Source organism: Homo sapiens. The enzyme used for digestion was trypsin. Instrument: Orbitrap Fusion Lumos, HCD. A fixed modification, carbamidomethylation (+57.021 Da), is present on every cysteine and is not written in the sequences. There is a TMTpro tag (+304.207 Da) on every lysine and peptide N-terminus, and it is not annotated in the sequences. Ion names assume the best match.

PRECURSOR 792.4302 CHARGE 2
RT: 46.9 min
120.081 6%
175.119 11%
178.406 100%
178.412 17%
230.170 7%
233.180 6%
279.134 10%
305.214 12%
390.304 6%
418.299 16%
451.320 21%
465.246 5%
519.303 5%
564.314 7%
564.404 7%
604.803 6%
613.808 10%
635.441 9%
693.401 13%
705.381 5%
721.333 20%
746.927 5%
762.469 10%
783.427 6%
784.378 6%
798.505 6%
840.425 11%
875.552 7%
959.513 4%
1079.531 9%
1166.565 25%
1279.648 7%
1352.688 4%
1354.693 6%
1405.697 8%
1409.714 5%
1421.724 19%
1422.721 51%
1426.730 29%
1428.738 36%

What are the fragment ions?
175.119 [y1 +R]; 1079.531 [y9]; 1166.565 [y10 +S]; 418.299 [b1 +L]; 762.469 [b5]; 875.552 [b6 +L]; 390.304 [a1]; 783.427 [precursor-H2O^2+]; 305.214 [tag ion]

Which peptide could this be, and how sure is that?
LSGSLLTCCLR (prob. 0.99)